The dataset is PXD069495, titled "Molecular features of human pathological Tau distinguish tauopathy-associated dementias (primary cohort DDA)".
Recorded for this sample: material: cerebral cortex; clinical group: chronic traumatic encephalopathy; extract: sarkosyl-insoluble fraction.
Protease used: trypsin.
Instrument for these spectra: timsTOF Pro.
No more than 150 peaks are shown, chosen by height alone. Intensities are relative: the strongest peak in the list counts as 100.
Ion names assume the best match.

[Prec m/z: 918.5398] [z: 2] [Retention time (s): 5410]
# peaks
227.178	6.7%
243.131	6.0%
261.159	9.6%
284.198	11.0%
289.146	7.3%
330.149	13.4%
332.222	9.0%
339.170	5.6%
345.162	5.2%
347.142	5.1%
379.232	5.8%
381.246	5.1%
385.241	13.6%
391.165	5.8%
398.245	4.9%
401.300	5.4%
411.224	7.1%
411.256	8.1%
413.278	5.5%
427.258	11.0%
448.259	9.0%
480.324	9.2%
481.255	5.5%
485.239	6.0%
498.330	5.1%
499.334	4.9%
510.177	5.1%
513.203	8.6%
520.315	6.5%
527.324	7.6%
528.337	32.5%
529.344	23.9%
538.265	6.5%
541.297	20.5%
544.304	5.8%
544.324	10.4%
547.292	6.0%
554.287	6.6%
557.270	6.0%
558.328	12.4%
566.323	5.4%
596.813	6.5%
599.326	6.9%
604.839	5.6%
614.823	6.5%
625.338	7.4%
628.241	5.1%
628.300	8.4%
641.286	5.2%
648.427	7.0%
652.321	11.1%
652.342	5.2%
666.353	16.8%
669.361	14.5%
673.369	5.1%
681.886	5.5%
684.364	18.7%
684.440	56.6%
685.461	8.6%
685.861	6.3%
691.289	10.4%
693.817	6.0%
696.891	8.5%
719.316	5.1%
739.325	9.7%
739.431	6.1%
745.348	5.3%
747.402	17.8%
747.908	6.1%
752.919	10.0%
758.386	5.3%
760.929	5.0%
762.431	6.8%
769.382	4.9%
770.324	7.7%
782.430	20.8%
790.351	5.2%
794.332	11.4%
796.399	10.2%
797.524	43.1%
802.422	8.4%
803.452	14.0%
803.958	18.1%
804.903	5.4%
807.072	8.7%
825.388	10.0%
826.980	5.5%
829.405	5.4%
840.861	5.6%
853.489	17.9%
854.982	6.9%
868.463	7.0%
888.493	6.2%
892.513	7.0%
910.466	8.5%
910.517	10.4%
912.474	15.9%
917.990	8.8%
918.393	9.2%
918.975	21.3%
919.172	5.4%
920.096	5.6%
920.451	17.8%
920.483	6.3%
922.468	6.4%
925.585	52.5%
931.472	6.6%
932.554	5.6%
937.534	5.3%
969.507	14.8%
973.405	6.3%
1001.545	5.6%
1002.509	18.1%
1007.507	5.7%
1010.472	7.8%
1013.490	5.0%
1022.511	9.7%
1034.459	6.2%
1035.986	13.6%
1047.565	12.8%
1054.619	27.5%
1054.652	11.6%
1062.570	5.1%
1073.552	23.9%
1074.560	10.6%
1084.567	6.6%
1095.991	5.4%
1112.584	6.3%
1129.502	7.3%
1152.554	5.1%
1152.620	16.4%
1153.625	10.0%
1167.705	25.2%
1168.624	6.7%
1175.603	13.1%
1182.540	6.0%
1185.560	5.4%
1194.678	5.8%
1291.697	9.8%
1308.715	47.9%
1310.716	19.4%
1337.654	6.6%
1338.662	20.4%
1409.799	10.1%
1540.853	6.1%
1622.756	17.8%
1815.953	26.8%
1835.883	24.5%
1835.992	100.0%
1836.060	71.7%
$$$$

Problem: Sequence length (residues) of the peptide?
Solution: It has 16 residues.

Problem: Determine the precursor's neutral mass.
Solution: Result 1835.065 Da; calc: (m/z − 1.00728) × 2.

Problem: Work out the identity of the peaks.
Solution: 332.222: y3 +TVL, 528.337: y5 +PV, 684.440: y6 +R, 797.524: y7 +L, 925.585: y8 +Q, 1054.619: y9 +E, 1167.705: y10 +L, 1409.799: y12 +NQ, 427.258: b4, 541.297: b5 +N, 669.361: b6 +Q, 782.430: b7 +L, 1152.620: b10 +EQL, 1308.715: b11 +R, 752.919: b13(2+) +PV, 803.452: b14(2+) +T, 413.278: y4-18, 696.891: y12-17(2+), 760.929: y13-18(2+), 853.489: y15-17(2+), 652.321: b6-17, 1022.511: b9-17, 1291.697: b11-17, 1836.060: precursor, 529.344: y5 13C, 803.958: b14(2+) 13C, 1153.625: b10 13C

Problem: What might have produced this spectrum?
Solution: IALENQLEQLRPVTVL - near certain

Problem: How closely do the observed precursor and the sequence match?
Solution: The error is +7.3 ppm relative to the theoretical m/z of 918.5331.

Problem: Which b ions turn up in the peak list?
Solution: b4, b5, b6, b7, b10, b11, b13 and b14.

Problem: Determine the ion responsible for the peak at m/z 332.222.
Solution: The peak at m/z 332.222 belongs to y3, i.e. the last 3 residues (TVL), charge 1+.